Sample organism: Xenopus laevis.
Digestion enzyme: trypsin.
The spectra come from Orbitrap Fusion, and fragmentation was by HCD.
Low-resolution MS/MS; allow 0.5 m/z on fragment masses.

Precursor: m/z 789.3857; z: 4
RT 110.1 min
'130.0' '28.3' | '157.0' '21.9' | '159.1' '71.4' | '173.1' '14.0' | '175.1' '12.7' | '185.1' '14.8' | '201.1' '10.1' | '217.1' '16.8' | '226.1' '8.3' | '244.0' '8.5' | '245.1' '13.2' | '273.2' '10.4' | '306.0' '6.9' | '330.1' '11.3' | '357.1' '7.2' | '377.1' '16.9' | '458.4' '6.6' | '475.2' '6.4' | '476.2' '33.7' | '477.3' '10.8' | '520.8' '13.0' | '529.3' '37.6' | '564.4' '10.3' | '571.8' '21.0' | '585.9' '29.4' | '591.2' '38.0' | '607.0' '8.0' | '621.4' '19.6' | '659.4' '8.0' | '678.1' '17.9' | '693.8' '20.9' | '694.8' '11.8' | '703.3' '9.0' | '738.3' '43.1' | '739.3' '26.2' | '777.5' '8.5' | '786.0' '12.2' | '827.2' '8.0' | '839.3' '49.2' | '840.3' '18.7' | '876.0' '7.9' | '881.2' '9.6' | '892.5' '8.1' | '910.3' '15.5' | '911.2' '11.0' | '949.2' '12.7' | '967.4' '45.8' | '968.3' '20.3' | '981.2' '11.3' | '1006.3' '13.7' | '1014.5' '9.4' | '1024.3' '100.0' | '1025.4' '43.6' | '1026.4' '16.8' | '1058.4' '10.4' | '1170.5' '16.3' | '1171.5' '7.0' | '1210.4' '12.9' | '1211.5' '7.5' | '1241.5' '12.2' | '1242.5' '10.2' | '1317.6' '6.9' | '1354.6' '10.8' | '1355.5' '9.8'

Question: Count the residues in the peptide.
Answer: 28 residues long.

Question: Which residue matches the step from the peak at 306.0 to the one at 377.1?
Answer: The distance between the peaks is 71.1, which fits the residue mass of alanine (A), 71.0.

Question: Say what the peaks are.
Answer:
y1	175.1
y2	306.0
y3	377.1
y4	476.2
y5	591.2
y6	738.3
y7	839.3
y8	910.3
y9	967.4
y10	1024.3
y11	1210.4
y15^2+	827.2
b2	185.1
b10^2+	564.4
b11	1241.5
b11^2+	621.4
b12	1354.6
b12^2+	678.1
y9-18^2+	475.2
b14-18^2+	786.0
a2 or y1-18	157.0
y18^2+ or y27^3+	1014.5
immonium W	159.1
y4 M+1	477.3
y6 M+1	739.3
y7 M+1	840.3
y8 M+1	911.2
y9 M+1	968.3
y10 M+1	1025.4
y11 M+1	1211.5
b11 M+1	1242.5
b12 M+1	1355.5

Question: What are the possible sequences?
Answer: IAPFVSHNFNNLFSLENWGGATFDVAMR
Conf.: 0.99

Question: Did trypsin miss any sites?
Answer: No site was missed.

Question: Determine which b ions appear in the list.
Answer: b2, b10, b11 and b12.

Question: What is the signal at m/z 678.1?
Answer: m/z 678.1 is labelled b12^2+, which refers to the first 12 residues (IAPFVSHNFNNL), charge 2+.